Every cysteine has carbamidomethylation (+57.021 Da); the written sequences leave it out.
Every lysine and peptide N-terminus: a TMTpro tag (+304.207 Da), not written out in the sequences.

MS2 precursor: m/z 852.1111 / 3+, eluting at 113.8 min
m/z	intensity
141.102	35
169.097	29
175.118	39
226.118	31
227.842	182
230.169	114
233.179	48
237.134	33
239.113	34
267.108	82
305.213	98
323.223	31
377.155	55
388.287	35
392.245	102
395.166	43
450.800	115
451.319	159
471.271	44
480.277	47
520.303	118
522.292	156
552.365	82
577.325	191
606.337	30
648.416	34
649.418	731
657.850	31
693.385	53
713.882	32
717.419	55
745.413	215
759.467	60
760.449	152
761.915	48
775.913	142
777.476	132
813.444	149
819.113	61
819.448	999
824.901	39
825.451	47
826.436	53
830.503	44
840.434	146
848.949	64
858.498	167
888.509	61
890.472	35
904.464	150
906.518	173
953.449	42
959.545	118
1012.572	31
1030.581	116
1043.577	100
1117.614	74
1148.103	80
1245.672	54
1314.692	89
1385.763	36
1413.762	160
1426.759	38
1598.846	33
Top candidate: SQGPALTASQS(ph)VHEQPTK
Posterior probability: 0.99
Other possibilities: none close
Mods: phosphorylation on S11
Molecular formula: C94[13C]14H179N26[15N]4O38P
Backbone bonds with an ion: 15 of 17
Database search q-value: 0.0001
From protein: TRAF2 and NCK-interacting protein kinase (TNIK, Q9UKE5)
Protein's organism: Homo sapiens
Neutral mass: 2553.311 Da
Explained peaks: 141.102 -> int PA-28 | 169.097 -> int PA | 226.118 -> int QP | 237.134 -> int VH | 239.113 -> int HE-28 | 267.108 -> int HE | 305.213 -> intact tag | 377.155 -> int HEQ-18 | 392.245 -> b1 | 395.166 -> int HEQ | 451.319 -> y1 | 520.303 -> b2 | 522.292 -> y6^2+ | 552.365 -> y2 | 577.325 -> b3 | 606.337 -> y8-98^2+ | 649.418 -> y3 | 713.882 -> y10-98^2+ | 717.419 -> a5 | 745.413 -> b5 | 759.467 -> y4-18 | 760.449 -> y4-17 | 775.913 -> b13-98^2+ | 777.476 -> y4 | 819.448 -> prec-98^3+ | 824.901 -> b13^2+ | 830.503 -> a6 | 840.434 -> b14-98^2+ | 858.498 -> b6 | 888.509 -> y5-18 | 904.464 -> b15-98^2+ | 906.518 -> y5 | 953.449 -> b15^2+ | 959.545 -> b7 | 1012.572 -> b8-18 | 1030.581 -> b8 | 1043.577 -> y6 | 1117.614 -> b9 | 1245.672 -> b10 | 1314.692 -> b11-98 | 1413.762 -> b12-98 | 1426.759 -> y10-98 | 1598.846 -> y12-98

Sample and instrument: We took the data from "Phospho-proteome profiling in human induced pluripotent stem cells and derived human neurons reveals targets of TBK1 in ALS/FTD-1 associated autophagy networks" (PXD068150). Organism: Homo sapiens. Recorded for this sample: method: TMTpro 18-plex, Orbitrap HCD MS2. Cleaved with trypsin. These are HCD spectra.